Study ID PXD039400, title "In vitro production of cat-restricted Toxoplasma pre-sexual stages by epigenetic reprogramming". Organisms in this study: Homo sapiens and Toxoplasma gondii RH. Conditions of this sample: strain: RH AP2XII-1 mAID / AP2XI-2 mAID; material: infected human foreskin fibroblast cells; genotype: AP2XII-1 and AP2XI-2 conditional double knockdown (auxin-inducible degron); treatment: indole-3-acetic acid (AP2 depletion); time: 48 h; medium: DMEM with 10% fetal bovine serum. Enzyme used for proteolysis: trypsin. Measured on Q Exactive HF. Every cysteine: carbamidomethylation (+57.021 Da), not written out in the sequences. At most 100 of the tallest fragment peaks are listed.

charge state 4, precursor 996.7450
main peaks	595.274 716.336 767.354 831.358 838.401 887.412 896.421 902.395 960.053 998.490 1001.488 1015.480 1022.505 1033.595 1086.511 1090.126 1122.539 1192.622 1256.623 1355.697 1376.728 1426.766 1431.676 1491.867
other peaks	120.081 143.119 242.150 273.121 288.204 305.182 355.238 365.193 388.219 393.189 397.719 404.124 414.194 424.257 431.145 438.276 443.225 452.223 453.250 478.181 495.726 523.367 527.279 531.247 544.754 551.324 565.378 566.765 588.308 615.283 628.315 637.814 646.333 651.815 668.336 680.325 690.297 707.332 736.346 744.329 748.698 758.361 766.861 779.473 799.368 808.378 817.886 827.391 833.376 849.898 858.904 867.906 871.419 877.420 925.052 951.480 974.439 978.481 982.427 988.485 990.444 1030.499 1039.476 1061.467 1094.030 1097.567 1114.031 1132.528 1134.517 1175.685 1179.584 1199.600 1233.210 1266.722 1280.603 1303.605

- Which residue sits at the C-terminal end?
  K (lysine).

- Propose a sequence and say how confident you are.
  {"TPGHPEAHYAAGIETTTGPLGQGISNAVGLALASEYM[Oxidation]SAK": "99%"}

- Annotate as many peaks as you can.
  305.182: y(3) | 452.223: y(4) | 615.283: y(5) | 744.329: y(6) | 831.358: y(7) | 902.395: y(8) | 1015.480: y(9) | 1086.511: y(10) | 1199.600: y(11) | 1256.623: y(12) | 1355.697: y(13) | 393.189: b(4) | 414.194: b(8)++ | 990.444: b(9) | 495.726: b(9)++ | 531.247: b(10)++ | 1132.528: b(11) | 566.765: b(11)++ | 595.274: b(12)++ | 651.815: b(13)++ | 1431.676: b(14) | 716.336: b(14)++ | 766.861: b(15)++ | 867.906: b(17)++ | 896.421: b(18)++ | 1001.488: b(20)++ | 1094.030: b(22)++ | 1122.539: b(23)++ | 748.698: b(23)+++ | 388.219: y(4)-CH4SO | 680.325: y(6)-CH4SO | 767.354: y(7)-CH4SO | 838.401: y(8)-CH4SO | 951.480: y(9)-CH4SO | 1192.622: y(12)-CH4SO | 707.332: b(14)-H2O++ | 808.378: b(16)-H2O++ | 858.904: b(17)-H2O++ | 887.412: b(18)-H2O++ | 1114.031: b(23)-NH3++ | 365.193: a(4) | 242.150: int AGI | 273.121: int SNA | 355.238: int GLAL | 453.250: int PLGQG

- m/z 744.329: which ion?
  The signal at m/z 744.329 corresponds to y(6), namely the last 6 residues (EYMSAK), charge 1+.